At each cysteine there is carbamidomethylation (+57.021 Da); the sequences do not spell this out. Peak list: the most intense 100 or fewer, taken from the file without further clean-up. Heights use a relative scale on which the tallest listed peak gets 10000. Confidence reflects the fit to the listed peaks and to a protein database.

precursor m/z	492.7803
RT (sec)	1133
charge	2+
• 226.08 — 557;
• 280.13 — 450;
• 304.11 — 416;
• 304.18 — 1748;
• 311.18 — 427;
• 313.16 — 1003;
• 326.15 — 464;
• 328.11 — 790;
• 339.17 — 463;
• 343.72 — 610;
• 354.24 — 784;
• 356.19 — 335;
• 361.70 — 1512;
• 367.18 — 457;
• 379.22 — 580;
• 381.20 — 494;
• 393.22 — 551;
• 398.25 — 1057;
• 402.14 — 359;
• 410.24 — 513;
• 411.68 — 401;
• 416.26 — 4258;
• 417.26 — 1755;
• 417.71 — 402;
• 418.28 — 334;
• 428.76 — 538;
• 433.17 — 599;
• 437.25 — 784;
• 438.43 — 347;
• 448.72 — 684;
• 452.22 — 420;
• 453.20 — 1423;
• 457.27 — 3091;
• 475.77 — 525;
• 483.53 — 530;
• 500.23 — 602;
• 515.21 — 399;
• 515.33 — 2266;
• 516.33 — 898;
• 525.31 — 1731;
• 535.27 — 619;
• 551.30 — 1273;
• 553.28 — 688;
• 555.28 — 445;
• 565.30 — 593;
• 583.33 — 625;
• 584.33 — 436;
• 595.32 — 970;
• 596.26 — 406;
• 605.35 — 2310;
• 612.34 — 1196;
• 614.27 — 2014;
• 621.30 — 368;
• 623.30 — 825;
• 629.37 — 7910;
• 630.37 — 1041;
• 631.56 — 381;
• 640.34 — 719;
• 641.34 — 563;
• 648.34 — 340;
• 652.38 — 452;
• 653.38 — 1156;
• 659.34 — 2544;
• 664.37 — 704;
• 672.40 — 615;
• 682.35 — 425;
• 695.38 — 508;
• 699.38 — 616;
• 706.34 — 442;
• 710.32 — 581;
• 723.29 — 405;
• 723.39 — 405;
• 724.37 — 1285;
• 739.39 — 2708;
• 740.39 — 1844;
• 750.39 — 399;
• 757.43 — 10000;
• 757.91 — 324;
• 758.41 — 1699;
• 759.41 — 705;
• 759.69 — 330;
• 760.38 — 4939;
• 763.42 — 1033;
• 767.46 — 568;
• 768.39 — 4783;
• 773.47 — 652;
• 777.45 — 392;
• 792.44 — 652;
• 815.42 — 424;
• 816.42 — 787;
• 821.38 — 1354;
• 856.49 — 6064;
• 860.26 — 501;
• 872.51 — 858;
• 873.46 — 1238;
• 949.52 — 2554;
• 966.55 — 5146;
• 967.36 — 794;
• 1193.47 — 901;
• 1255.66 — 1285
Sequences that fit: {"QVQNVLQR": 0.98}
Modifications: none
Elemental formula: C41H73N15O13
Mass error: -5.3 ppm
Share of listed intensity explained: 35%
Backbone bonds with an ion: 5 of 7
Neutral mass: 983.546 Da
Peak identities:
- y6, 757.43
- y5, 629.37
- y7, 856.49
- y3, 416.26
- y4, 515.33
- y3 M+1, 417.26
- b4-NH3, 453.20
- b5-H2O, 551.30
- y5-NH3, 612.34
- y3-H2O, 398.25
- y5 M+1, 630.37
- y4 M+1, 516.33
- b6-H2O, 664.37
- b7-H2O, 792.44
- y6++, 379.22
- y7++, 428.76
- b3-NH3, 339.17
- b4-H2O, 452.22
- b3, 356.19

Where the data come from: The proteins underwent trypsin digestion. Measured on timsTOF Pro.